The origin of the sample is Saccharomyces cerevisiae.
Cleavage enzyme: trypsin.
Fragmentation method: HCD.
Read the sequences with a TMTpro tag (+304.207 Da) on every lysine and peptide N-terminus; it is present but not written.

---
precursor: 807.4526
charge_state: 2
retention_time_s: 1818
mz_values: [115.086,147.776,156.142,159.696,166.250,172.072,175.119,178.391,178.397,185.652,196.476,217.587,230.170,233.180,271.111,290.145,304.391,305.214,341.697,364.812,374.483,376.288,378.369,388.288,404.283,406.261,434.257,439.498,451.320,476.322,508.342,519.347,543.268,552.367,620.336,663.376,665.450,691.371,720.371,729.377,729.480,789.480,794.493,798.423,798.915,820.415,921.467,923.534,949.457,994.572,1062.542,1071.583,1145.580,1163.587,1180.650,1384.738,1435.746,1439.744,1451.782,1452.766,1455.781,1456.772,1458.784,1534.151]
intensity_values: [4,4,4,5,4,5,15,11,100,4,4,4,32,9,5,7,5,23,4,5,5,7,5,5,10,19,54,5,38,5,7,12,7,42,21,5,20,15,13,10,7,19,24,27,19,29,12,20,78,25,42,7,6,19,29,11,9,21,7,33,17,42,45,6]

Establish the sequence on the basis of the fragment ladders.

A neutral mass of 1612.891 Da follows from the precursor at m/z 807.4526 with charge 2+.

y series, read from the C-terminus, starting from water plus a proton (19.018):
y1 451.320: +432.302 = K(+304.21)
y2 552.367: +101.047 = T
y3 665.450: +113.083 = L/I
y4 794.493: +129.043 = E
y5 923.534: +129.041 = E
y6 994.572: +71.038 = A
y7 1180.650: +186.078 = W
Intact peptide (MH+) less the final y ion: 433.25 = E with the terminal +304.21

Reading the b ions from the N-terminus, with a proton (1.007) as the start:
b1 434.257: +433.250 = E with the terminal +304.21
b2 620.336: +186.079 = W
b3 691.371: +71.035 = A
b4 820.415: +129.044 = E
b5 949.457: +129.042 = E
b6 1062.542: +113.085 = L/I
b7 1163.587: +101.045 = T
Interval from the last b ion to the full peptide (MH+ less H2O): 432.30 = K(+304.21)

Record: peptide EWAEEITK, matched; mass 1612.896 Da, calculated. Telling L from I takes more than these masses.

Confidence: almost certain, 99%
Fragment annotation: y1 451.32, y2 552.37, y3 665.45, y4 794.49, y5 923.53, y6 994.57, y7 1180.65, b1 434.26, b2 620.34, b3 691.37, b4 820.42, b5 949.46, b6 1062.54, b7 1163.59, b7-H2O 1145.58, a1 406.26, a3 663.38, a5 921.47, whole tag 305.21